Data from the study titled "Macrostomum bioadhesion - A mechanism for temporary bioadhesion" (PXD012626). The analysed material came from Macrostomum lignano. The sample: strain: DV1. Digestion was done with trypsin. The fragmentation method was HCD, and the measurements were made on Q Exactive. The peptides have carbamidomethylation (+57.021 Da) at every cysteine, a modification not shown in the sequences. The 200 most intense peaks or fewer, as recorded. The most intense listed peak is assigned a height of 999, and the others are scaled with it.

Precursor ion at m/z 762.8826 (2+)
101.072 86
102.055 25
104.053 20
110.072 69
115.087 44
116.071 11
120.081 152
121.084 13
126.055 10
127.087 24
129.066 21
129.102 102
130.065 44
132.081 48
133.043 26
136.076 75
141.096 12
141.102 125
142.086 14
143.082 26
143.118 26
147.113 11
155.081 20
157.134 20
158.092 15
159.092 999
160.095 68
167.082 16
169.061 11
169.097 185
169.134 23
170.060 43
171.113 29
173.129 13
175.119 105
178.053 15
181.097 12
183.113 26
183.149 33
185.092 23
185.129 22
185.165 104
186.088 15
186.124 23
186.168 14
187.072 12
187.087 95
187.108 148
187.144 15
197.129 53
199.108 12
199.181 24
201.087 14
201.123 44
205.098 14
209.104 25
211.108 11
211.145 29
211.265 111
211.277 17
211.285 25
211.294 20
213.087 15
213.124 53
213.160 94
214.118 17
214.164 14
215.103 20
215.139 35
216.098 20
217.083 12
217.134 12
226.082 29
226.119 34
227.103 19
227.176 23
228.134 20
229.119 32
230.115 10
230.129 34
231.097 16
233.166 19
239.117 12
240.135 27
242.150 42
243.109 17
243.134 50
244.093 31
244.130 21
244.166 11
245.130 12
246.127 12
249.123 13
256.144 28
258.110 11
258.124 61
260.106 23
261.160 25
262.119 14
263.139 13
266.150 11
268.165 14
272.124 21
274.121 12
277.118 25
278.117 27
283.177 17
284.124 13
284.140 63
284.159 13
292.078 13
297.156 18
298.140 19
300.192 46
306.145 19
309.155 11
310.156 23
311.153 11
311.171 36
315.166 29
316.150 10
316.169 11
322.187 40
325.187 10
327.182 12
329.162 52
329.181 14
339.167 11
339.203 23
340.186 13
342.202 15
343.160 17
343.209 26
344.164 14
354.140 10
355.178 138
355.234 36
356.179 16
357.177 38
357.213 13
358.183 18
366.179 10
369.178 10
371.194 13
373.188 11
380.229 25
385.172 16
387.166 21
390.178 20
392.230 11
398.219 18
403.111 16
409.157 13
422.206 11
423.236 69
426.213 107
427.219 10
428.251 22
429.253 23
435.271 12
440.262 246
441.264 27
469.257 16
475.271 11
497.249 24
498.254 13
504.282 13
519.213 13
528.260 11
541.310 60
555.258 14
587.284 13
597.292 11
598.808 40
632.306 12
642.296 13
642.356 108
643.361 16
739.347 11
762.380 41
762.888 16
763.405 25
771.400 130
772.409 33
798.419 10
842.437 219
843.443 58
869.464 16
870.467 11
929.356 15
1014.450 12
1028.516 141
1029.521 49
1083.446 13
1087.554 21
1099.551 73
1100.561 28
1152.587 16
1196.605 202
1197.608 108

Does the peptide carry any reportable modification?
No, there is none to report.

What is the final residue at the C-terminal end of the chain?
R, that is, arginine.

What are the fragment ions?
102.055 = immonium E; 115.087 = a(2); 141.102 = internal-PA-28; 143.082 = b(2); 158.092 = y(1)-17; 159.092 = immonium W; 160.095 = immonium W+i; 169.097 = internal-PA; 171.113 = internal-TP-28; 175.119 = y(1); 181.097 = internal-TP-18; 199.108 = internal-TP; 201.087 = internal-AE; 213.087 = internal-ET-18; 230.129 = internal-AW-28; 231.097 = internal-ET; 256.144 = internal-WP-28; 258.124 = internal-AW; 266.150 = internal-PPA; 284.140 = internal-WP; 311.153 = b(3)-18; 329.162 = b(3); 343.209 = y(3); 355.178 = internal-AWP; 356.179 = internal-AWP+i; 387.166 = internal-WAE; 398.219 = a(4); 423.236 = y(4)-17; 426.213 = b(4); 427.219 = b(4)+i; 440.262 = y(4); 441.264 = y(4)+i; 469.257 = a(5); 497.249 = b(5); 498.254 = b(5)+i; 541.310 = y(5); 555.258 = internal-PAWAE; 598.808 = y(11)(2+); 642.356 = y(6); 643.361 = y(6)+i; 762.888 = parent(2+); 771.400 = y(7); 772.409 = y(7)+i; 842.437 = y(8); 843.443 = y(8)+i; 1028.516 = y(9); 1029.521 = y(9)+i; 1099.551 = y(10); 1100.561 = y(10)+i; 1196.605 = y(11); 1197.608 = y(11)+i

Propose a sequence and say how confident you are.
AAWPAWAETTPPAR, very high, 99%

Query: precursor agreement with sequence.
Calculated m/z 762.8833 implies an error of -1.0 ppm.

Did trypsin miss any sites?
Missed sites: 0.

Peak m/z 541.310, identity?
m/z 541.310: y(5), the last 5 residues (TPPAR), charge 1+.

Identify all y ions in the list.
y1, y3, y4, y5, y6, y7, y8, y9, y10 and y11.